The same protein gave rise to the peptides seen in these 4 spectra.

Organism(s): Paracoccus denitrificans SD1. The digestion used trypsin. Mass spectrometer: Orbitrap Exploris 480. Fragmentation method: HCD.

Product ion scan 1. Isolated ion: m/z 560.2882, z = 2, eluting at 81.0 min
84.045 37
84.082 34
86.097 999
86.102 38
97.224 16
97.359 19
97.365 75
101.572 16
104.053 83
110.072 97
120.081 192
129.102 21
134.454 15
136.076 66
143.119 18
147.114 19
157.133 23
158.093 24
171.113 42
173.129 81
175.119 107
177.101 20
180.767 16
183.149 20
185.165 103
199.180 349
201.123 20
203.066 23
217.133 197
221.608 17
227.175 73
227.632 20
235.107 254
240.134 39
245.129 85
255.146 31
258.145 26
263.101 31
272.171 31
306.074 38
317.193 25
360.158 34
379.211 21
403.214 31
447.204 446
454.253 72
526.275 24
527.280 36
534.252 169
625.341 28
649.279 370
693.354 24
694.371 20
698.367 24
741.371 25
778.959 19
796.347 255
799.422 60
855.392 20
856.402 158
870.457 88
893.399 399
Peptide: LIPFDMMPR
Estimated confidence: 99%
Peak identities:
86.097,imm L/I
447.204,y7++
893.399,y7
649.279,y5
199.180,a2
796.347,y6
235.107,internal FD-CO
217.133,internal PF-CO
120.081,imm F
534.252,y4
175.119,y1
245.129,internal PF
104.053,imm M
227.175,b2
360.158,internal PFD
263.101,internal FD
272.171,y2
403.214,y3
255.146,y2-NH3
158.093,y1-NH3

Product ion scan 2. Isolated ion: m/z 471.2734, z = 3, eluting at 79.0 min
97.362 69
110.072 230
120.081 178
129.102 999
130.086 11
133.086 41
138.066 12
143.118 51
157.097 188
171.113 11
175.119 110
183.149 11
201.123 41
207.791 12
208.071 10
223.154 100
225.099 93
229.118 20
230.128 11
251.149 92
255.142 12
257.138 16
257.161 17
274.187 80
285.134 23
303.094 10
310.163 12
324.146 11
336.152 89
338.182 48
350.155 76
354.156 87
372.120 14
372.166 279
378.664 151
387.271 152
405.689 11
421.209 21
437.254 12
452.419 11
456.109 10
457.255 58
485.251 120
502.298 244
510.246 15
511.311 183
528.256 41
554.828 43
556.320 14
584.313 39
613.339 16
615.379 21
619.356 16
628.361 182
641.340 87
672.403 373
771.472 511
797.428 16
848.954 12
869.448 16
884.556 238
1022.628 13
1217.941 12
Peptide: GVFSHIVGIDIVR
Estimated confidence: 99%
Peak identities:
129.102,a2
771.472,y7
672.403,y6
372.166,internal FSH
502.298,y4
884.556,y8
110.072,imm H
157.097,b2
511.311,y9++
628.361,y11++
120.081,imm F
387.271,y3
485.251,internal FSHI
175.119,y1
223.154,internal HI-CO
225.099,internal SH
251.149,internal HI
354.156,internal FSH-H2O
641.340,b6
274.187,y2
143.118,internal GI-CO
338.182,internal SHI
554.828,y10++
201.123,internal ID-CO
528.256,b5
615.379,y5
229.118,internal ID
257.161,y2-NH3
797.428,b8
619.356,b12++
510.246,b5-H2O
437.254,internal SHIV
171.113,internal GI

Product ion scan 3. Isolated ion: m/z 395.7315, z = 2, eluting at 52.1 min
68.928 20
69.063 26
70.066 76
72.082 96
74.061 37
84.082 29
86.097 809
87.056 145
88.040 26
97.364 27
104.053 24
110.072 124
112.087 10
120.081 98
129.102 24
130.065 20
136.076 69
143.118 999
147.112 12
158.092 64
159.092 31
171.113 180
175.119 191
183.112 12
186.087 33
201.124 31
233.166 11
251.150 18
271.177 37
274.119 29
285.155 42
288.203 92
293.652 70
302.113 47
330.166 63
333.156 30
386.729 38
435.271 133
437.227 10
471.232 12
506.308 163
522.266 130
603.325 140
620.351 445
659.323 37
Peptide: GLNAFLR
Estimated confidence: 99%
Peak identities:
143.118,a2
86.097,imm L/I
620.351,y5
175.119,y1
171.113,b2
506.308,y4
87.056,imm N
603.325,y5-NH3
435.271,y3
120.081,imm F
288.203,y2
158.092,y1-NH3
285.155,b3
386.729,precursor-H2O++
271.177,y2-NH3
186.087,internal NA
333.156,internal NAF
112.087,imm R-NH3

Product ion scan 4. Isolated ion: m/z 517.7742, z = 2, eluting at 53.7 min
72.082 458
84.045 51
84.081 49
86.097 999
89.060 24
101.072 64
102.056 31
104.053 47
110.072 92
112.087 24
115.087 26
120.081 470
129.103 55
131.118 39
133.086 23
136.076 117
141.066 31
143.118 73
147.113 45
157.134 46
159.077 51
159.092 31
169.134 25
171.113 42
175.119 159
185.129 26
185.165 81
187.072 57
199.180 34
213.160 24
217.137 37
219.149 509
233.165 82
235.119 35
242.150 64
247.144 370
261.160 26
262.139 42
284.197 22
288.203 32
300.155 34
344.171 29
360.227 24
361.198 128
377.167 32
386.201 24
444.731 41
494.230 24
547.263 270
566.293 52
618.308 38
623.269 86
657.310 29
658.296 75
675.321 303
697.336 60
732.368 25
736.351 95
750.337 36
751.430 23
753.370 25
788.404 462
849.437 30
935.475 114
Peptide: VFLQGEWR
Estimated confidence: 99%
Peak identities:
86.097,imm L/I
219.149,a2
120.081,imm F
788.404,y6
72.082,imm V
247.144,b2
675.321,y5
547.263,y4
175.119,y1
361.198,y2
935.475,y7
233.165,internal FL-CO
658.296,y5-NH3
101.072,imm Q
242.150,internal LQ
84.045,imm E-H2O
159.092,imm W
102.056,imm E
657.310,y5-H2O
344.171,y2-NH3
261.160,internal FL
360.227,b3
112.087,imm R-NH3
Looks chimeric with: ADLLEDMTK/2 at m/z 518.25, with y1 147.113, b2 187.072, b3 300.155, y4 494.230, y5 623.269, y6 736.351, y7 849.437

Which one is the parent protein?
Circularly permuted ATP-grasp type 2 domain-containing protein (Pden_0823, A1B091).

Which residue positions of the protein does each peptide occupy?
LIPFDMMPR (63-71), VFLQGEWR (72-79), GLNAFLR (91-97), GVFSHIVGIDIVR (134-146).

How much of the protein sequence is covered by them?
Sequence coverage: 37/470 residues, 8%.